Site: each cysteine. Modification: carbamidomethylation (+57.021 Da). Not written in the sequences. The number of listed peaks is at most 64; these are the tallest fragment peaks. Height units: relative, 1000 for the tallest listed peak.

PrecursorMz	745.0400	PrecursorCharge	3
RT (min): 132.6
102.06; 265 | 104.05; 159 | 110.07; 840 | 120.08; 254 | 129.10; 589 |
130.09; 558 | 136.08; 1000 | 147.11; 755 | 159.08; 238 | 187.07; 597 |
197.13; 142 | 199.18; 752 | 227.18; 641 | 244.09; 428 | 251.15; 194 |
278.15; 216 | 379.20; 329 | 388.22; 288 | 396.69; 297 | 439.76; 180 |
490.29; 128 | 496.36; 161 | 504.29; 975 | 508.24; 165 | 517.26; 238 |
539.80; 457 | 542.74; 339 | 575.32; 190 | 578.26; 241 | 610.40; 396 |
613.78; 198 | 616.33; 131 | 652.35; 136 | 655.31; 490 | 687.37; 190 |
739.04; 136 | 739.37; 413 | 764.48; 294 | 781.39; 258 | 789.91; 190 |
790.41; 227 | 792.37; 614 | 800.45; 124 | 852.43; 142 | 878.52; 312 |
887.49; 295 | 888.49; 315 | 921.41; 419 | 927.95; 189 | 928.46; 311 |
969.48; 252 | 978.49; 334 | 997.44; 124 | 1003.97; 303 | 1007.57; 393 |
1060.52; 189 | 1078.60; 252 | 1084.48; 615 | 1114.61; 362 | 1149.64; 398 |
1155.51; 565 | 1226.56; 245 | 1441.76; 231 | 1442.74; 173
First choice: ILLRNPGNQ(deam)AAYEHFETMK, 99%
Mods: deamidation on Q9
Formula: C99H153N27O30S
Monoisotopic mass: 2232.0997 Da
Share of listed intensity explained: 81%
From protein: Vinculin (VCL, P18206)
Measured neutral mass: 2232.098 Da
Order not fixed by the main ion series: L3-R4, P6-G7
Matched peaks: y1 +K = 147.11, y2 +M = 278.15, y3 +T = 379.20, y4 +E = 508.24, y5 +F = 655.31, y6 +H = 792.37, y6 2+ = 396.69, y7 +E = 921.41, y8 +Y = 1084.48, y8 2+ = 542.74, y9 +A = 1155.51, y9 2+ = 578.26, y10 +A = 1226.56, y10 2+ = 613.78, y17 2+ = 1003.97, y18 2+ +L = 1060.52, b2 +IL = 227.18, b4 +LR = 496.36, b5 +N = 610.40, b7 +PG = 764.48, b8 +N = 878.52, b8 2+ = 439.76, b9 +Q(deam) = 1007.57, b9 2+ = 504.29, b10 +A = 1078.60, b10 2+ = 539.80, b11 +A = 1149.64, b11 2+ = 575.32, b13 +YE = 1441.76, b14 2+ +H = 789.91, b16 2+ +FE = 927.95, b17 2+ +T = 978.49, y1-H2O = 129.10, y1-NH3 = 130.09, b14-NH3 2+ = 781.39, b17-H2O 2+ = 969.48, a2 = 199.18, precursor-H2O 3+ = 739.04, precursor-NH3 3+ = 739.37, internal-NQ(deam) = 244.09, Imm-E = 102.06, Imm-M = 104.05, Imm-H = 110.07, Imm-F = 120.08, Imm-Y = 136.08, b14 2+ 13C = 790.41

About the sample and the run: Species of origin: Homo sapiens. Sample details: material: cells; extract: HLA class I bound peptides (immunoprecipitation); fraction: SCX fraction 3. The spectra were recorded with HCD fragmentation.